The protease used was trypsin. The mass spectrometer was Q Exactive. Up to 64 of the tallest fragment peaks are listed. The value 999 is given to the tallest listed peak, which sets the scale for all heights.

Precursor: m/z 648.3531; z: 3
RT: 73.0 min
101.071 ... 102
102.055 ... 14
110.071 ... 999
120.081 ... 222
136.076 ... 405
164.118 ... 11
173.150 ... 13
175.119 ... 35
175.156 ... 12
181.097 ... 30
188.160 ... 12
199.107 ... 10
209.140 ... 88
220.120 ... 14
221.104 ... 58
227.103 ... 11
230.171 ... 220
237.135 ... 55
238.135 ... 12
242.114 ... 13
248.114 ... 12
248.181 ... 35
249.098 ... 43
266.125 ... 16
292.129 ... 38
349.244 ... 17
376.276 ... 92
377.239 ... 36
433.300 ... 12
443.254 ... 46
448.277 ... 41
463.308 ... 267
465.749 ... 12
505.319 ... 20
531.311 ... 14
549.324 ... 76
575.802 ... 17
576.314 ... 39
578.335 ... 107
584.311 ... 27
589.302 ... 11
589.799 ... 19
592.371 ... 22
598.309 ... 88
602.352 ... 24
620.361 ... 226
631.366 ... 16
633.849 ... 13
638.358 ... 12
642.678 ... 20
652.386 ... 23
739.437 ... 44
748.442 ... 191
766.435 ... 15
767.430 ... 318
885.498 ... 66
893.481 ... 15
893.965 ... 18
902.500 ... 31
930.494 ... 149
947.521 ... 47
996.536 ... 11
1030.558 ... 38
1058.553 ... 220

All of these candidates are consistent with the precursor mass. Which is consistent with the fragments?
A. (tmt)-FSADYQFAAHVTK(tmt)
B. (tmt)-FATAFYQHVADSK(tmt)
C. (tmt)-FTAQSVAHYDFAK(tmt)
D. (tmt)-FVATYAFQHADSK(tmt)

Candidate B. Ion types: b and y; matched: 2 for A, 14 for B, 4 for C and 4 for D.

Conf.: near certain
Fragment annotation: {"y(1)": 376.276, "y(2)": 463.308, "y(3)": 578.335, "y(5)": 748.442, "y(6)": 885.498, "y(6)++": 443.254, "b(1)": 377.239, "b(2)": 448.277, "b(3)": 549.324, "b(4)": 620.361, "b(5)": 767.430, "b(6)": 930.494, "b(7)": 1058.553, "b(8)++": 598.309, "y(4)-H2O": 631.366, "y(7)-NH3": 996.536, "b(3)-H2O": 531.311, "b(4)-H2O": 602.352, "b(8)-H2O++": 589.302, "b(8)-NH3++": 589.799, "a(1)": 349.244, "a(4)": 592.371, "a(5)": 739.437, "a(6)": 902.500, "a(7)": 1030.558, "precursor-NH3+++": 642.678, "int. HV-CO": 209.140, "int. HV": 237.135, "int. QH": 266.125, "int. YQ": 292.129, "immonium Q": 101.071, "immonium H": 110.071, "immonium F": 120.081, "immonium Y": 136.076, "tag ion": 230.171}